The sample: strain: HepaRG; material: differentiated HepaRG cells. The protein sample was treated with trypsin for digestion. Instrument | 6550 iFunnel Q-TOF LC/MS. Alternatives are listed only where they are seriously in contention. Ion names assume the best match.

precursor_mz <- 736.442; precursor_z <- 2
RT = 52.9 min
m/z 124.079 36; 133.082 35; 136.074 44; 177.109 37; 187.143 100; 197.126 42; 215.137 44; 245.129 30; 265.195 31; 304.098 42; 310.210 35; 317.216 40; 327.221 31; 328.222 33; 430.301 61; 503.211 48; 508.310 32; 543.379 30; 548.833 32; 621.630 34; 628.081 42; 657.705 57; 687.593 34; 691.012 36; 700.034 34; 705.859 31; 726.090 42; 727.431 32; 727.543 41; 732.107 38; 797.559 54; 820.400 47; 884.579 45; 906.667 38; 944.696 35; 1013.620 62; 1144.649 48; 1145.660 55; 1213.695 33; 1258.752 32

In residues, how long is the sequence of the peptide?
Its length is 13 residues.

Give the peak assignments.
y3 = 317.216 | y4 = 430.301 | y5 = 543.379 | y8 = 884.579 | y9 = 1013.620 | y10 = 1144.649 | b2 = 215.137 | b3 = 328.222 | b2-18 = 197.126 | b3-18 = 310.210 | a2 = 187.143 | parent-18(2+) = 727.431 | internal-LMEE = 503.211 | y10+i = 1145.660

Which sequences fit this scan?
LTLMEEVLLLGLK (near certain, 99%)

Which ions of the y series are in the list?
y3, y4, y5, y8, y9 and y10.

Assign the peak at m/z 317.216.
The m/z 317.216 peak is y3, meaning the last 3 residues (GLK), charge 1+.

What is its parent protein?
Golgi phosphoprotein 3-like (GOLPH3L, Q9H4A5), residues 46 to 58; number of other genes with the same peptide: 1.

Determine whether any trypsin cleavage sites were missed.
No site was missed.